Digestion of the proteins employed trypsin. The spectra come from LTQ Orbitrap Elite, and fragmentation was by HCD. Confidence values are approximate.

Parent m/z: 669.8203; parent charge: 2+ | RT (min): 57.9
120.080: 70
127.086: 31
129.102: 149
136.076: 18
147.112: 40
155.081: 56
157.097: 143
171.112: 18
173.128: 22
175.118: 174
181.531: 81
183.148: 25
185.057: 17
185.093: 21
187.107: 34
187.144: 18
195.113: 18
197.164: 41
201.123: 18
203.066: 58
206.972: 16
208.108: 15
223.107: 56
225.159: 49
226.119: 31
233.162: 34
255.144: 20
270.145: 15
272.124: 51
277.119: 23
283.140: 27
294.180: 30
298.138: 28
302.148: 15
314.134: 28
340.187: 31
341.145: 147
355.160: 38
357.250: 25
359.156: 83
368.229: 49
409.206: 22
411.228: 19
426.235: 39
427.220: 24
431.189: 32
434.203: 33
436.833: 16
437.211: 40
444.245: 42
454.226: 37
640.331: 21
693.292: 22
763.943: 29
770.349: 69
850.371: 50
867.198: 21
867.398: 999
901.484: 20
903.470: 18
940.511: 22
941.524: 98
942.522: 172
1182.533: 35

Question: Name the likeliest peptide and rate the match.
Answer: GVDSIPGFEFDR, probability 99%

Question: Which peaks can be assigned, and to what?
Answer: 175.118: y1+, 437.211: y3+, 770.349: y6+, 867.398: y7+, 434.203: y7++, 1182.533: y10+, 157.097: b2+, 272.124: b3+, 359.156: b4+, 850.371: y7-NH3+, 341.145: b4-H2O+, 454.226: b5-H2O+, 129.102: a2+, 127.086: internal-PG-CO, 155.081: internal-PG, 173.128: internal-SI-CO, 185.057: internal-DS-H2O, 201.123: internal-SI, 203.066: internal-DS, 277.119: internal-FE, 302.148: internal-PGF, 431.189: internal-PGFE, 120.080: imm. F